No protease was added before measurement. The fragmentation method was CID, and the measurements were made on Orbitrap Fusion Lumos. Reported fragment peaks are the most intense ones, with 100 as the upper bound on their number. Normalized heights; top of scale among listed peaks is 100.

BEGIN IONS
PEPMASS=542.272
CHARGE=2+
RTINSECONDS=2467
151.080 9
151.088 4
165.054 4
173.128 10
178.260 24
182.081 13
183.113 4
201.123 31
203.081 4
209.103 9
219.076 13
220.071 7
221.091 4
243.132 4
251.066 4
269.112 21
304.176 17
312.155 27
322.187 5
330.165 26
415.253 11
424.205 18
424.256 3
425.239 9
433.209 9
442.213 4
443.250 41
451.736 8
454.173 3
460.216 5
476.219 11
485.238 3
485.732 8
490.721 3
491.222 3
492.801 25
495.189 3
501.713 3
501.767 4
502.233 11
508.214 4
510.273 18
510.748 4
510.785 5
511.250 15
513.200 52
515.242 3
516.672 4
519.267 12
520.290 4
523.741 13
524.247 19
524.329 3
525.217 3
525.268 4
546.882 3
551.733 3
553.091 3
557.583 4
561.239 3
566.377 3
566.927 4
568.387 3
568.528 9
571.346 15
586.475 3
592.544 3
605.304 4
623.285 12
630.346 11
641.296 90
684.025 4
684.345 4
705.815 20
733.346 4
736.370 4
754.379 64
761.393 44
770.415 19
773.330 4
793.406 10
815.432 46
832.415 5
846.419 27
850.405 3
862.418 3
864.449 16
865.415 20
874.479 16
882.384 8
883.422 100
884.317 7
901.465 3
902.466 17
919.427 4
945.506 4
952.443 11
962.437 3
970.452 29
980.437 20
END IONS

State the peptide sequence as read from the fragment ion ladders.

Precursor (2+) at m/z 542.272: neutral mass 1082.529 Da.

y-ion series, C-terminus onward, starting at 19.018 (water plus a proton):
y1 182.081: +163.063 = Y
y2 269.112: +87.031 = S
y4 513.200: +244.088 = a mass that would fit D + E, or M(+15.99) + P
y5 641.296: +128.096 = K
y6 754.379: +113.083 = L/I
y7 883.422: +129.043 = E
y8 970.452: +87.030 = S
Spacing between the final y ion and MH+: 113.08 = L/I

In the b series, reading runs from the N-terminus and begins at a proton (1.007):
b2 201.123: +200.116 = a mass that would fit L/I + S, or T + V
b3 330.165: +129.042 = E
b4 443.250: +113.085 = L/I
b5 571.346: +128.096 = K
b7 815.432: +244.086 = a mass that would fit D + E, or M(+15.99) + P
b8 902.466: +87.034 = S
Remaining mass between the last b ion and MH+ - H2O: 163.06 = Y

That gives LSELK[gap 244.086]SY; these steps do not settle the rest. Each L may be isoleucine.

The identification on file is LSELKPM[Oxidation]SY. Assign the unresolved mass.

244.086 = PM[Oxidation] (calculated 244.088)
Calculated mass 1082.532 Da; observed 1082.529 Da.

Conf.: 99%
Matched peaks:
173.128 → a2
182.081 → y1
183.113 → b2-H2O
201.123 → b2
243.132 → int EL
269.112 → y2
312.155 → b3-H2O
330.165 → b3
415.253 → a4
425.239 → b4-H2O
433.209 → y7-H2O(2+)
442.213 → y7(2+)
443.250 → b4
451.736 → b8(2+)
485.732 → y8(2+)
495.189 → y4-H2O
510.273 → parent-CH4SO(2+)
513.200 → y4
571.346 → b5
623.285 → y5-H2O
641.296 → y5
736.370 → y6-H2O
754.379 → y6
815.432 → b7
865.415 → y7-H2O
883.422 → y7
902.466 → b8
952.443 → y8-H2O
970.452 → y8